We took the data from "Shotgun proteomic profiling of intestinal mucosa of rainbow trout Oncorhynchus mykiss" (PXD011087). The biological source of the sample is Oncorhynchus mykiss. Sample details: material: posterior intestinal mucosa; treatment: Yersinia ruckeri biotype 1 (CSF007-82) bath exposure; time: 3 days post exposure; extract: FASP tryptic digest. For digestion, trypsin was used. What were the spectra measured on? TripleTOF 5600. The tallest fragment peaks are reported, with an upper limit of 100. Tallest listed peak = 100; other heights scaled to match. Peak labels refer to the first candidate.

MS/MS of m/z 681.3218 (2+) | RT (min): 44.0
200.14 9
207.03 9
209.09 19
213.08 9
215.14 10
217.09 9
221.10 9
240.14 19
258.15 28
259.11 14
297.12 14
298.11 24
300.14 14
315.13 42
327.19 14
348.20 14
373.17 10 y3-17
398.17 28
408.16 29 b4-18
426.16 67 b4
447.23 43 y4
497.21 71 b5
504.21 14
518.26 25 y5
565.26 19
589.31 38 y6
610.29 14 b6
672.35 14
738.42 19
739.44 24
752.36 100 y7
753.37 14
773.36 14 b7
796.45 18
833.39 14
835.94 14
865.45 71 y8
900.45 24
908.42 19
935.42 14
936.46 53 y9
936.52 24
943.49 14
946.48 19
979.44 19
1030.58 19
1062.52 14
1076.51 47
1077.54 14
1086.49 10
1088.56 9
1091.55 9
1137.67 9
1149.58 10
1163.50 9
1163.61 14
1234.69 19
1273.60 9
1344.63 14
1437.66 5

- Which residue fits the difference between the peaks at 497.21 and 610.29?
  The residue mass of leucine or isoleucine (L/I) is 113.08, which matches the gap of 113.08.

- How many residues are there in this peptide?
  The peptide is 13 residues long.

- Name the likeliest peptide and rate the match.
  [-17.0265]-QDAQALYAAGENK
ID confidence: 0.99

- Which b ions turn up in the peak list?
  b4, b5, b6 and b7.

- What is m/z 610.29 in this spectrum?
  m/z 610.29, ion b6, the first 6 residues (QDAQAL), charge 1+.

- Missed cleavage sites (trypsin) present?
  None were missed.

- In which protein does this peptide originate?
  Annexin (A0A8C7UNL6), residues 408 to 420 (other genes whose proteins hold it: 14).